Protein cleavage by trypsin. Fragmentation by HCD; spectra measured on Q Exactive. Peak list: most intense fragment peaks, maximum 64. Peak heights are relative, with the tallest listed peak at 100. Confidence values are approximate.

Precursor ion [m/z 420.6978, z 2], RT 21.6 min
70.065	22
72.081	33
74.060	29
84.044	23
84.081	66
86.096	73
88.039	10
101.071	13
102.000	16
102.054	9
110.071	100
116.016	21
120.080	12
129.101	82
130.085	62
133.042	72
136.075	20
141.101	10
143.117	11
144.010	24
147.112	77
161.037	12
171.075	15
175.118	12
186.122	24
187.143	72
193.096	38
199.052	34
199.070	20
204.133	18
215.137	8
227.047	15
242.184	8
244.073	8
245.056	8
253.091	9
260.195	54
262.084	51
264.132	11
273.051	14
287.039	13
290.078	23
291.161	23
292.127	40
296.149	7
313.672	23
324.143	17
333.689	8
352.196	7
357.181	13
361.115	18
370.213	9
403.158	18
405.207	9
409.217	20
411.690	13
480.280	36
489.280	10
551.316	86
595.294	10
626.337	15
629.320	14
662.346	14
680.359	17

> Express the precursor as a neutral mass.
839.381 Da, the result of (m/z minus 1.00728) times 2.

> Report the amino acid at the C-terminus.
K (lysine).

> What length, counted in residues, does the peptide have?
Peptide length = 7 residues.

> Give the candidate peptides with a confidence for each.
1. C[Carbamidomethyl]EFSGLK	probable, 95%

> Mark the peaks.
y1	147.112
y2	260.195
y5	551.316
y6	680.359
b2	290.078
y1-H2O	129.101
y1-NH3	130.085
y2-H2O	242.184
y6-H2O	662.346
a1	133.042
a2	262.084
precursor-H2O++	411.690
FSG internal	292.127
FSGL internal	405.207
immonium E-H2O	84.044
immonium K-NH3	84.081
immonium L/I	86.096
immonium E	102.054
immonium F	120.080

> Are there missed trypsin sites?
No site was missed.

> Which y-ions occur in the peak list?
y1, y2, y5 and y6.